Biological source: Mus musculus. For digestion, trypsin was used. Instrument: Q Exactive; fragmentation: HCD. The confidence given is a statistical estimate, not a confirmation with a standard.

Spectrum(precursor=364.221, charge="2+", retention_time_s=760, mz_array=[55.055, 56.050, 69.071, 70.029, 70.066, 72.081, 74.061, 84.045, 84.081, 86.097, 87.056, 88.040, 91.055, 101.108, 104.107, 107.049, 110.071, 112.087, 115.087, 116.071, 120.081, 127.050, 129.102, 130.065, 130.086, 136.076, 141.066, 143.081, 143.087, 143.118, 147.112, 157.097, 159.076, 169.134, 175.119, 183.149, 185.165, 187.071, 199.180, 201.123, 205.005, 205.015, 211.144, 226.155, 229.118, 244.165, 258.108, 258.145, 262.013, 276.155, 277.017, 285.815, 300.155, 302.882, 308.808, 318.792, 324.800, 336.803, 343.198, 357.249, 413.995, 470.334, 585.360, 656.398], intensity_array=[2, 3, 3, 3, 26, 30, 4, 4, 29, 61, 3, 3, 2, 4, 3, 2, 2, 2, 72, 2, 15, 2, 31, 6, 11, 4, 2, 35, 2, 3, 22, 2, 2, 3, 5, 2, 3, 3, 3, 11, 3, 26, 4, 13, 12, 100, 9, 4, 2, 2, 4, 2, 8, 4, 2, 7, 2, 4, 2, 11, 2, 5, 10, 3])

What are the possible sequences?
AADILPK
Reliability: 0.99

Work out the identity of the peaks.
70.066 is P immonium, 84.081 is K-NH3 immonium, 86.097 is L/I immonium, 88.040 is D immonium, 101.108 is K immonium, 115.087 is a2, 129.102 is y1-H2O, 130.086 is y1-NH3, 143.081 is b2, 147.112 is y1, 159.076 is internal AD-CO, 183.149 is internal LP-CO, 187.071 is internal AD, 201.123 is internal DI-CO, 211.144 is internal LP, 226.155 is y2-H2O, 229.118 is internal DI, 244.165 is y2, 258.108 is b3, 300.155 is internal ADI, 357.249 is y3, 470.334 is y4, 585.360 is y5, 656.398 is y6

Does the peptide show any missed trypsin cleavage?
Zero.

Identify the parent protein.
Heat shock protein 75 kDa, mitochondrial (Trap1, Q9CQN1), residues 378 to 384.

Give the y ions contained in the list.
y1, y2, y3, y4, y5 and y6.